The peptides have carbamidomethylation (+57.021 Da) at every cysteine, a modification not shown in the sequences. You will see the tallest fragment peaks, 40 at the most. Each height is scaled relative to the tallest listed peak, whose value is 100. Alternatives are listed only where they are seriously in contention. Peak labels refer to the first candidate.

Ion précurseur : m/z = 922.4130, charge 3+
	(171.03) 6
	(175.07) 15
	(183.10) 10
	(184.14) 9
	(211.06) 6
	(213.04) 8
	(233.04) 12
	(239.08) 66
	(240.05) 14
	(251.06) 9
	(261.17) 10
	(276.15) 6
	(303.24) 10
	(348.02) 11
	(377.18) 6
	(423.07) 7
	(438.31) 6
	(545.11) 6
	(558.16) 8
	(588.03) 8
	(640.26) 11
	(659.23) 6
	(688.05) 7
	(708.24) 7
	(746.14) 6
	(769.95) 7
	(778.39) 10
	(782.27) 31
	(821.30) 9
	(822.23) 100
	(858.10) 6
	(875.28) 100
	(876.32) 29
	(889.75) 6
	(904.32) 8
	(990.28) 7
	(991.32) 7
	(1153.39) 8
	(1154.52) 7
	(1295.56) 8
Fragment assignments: y1 (175.07); y2 (303.24); y5 (778.39); y6 (875.28); y6^2 (438.31); y7 (990.28); y8 (1153.39); y10 (1295.56); b5^2 (239.08); b6-H2O (545.11); y6 iso1 (876.32); y8 iso1 (1154.52)
Interpretation: GGTPYSPITSSCFDAAYDPWCEKR (confidence 0.90)
Elemental formula: C121H173N31O40S2 | Monoisotopic mass: 2764.1898 Da | Precursor error: +9.9 ppm | Share of listed intensity explained: 44% | Cleavages seen: 8 of 23 | Precursor neutral mass: 2764.217 Da | Cleavage: one end was not made by the enzyme | Residues the ladder does not order: G1-Y5, S6-D14, W20-E22

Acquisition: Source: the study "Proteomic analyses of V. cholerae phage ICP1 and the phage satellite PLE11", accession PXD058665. The study covers Vibrio cholerae O1 biovar El Tor str. N16961 and Vibrio phage ICP1_2006_E. Virions purified by micellar extraction, centrifugation and gel filtration; pooled fractions run on SDS-PAGE, lanes cut and trypsin digested in gel; nanoLC C18 140-min gradient, Orbitrap Fusion Lumos data-dependent top-20 MS/MS; PEAKS search. Experimental condition: strain: ICP1_2006_Dha_E deltaCRISPR deltacas2-3; material: purified ICP1 virions; genotype: PLE-negative host; treatment: infection with ICP1_2006_Dha_E deltaCRISPR deltacas2-3 at MOI 2.5. Cleavage enzyme: trypsin. For these measurements the instrument was Orbitrap Fusion Lumos and fragmentation was done by HCD. Fragments were measured at unit resolution, so match them within 0.5 m/z.